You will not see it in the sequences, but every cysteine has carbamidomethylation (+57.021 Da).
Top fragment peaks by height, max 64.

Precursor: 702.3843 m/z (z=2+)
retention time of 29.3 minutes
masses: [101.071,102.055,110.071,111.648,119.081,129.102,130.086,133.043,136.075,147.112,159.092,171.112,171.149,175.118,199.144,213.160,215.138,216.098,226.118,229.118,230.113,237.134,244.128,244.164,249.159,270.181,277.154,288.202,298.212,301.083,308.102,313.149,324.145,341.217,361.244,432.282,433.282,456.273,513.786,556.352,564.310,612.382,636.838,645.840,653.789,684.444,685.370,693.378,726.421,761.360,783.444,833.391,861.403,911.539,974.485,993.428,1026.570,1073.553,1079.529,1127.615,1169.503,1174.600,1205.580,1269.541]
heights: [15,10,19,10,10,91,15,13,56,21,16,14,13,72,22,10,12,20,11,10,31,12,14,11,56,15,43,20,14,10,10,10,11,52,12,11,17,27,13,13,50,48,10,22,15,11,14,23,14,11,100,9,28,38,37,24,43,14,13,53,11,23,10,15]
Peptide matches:
- LYTDKGNPNLLR: near certain, 99%
Mods: none
Molecular formula: C62H102N18O19
Theoretical neutral mass: 1402.7569 Da
Precursor mass error: -2.0 ppm
Bond coverage: 9 of 11
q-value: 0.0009
From protein: Methionine--tRNA ligase, cytoplasmic (LOC116307821, A0A6P8J327)
Residues: 39-50
Precursor neutral mass: 1402.754 Da
Order not shown by the fragments: P8-L10
Fragment ions: y7 at 783.44 | y1 at 175.12 | immonium Y at 136.08 | a2 at 249.16 | y10 at 1127.62 | int(NLL) at 341.22 | y10^2 at 564.31 | y5 at 612.38 | y9 at 1026.57 | b2 at 277.15 | y8 at 911.54 | y8^2 at 456.27 | precursor-H2O^2 at 693.38 | y11^2 at 645.84 | y2 at 288.20 | y6 at 726.42 | int(DK) at 244.13 | y9^2 at 513.79 | y11-H2O^2 at 636.84

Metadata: Origin (species): Actinia fragacea. The sample: material: nematocysts; extract: SDT buffer protein extract, trypsin digest. Peptides were produced with trypsin as the protease. The experiment used Q Exactive HF as its mass spectrometer.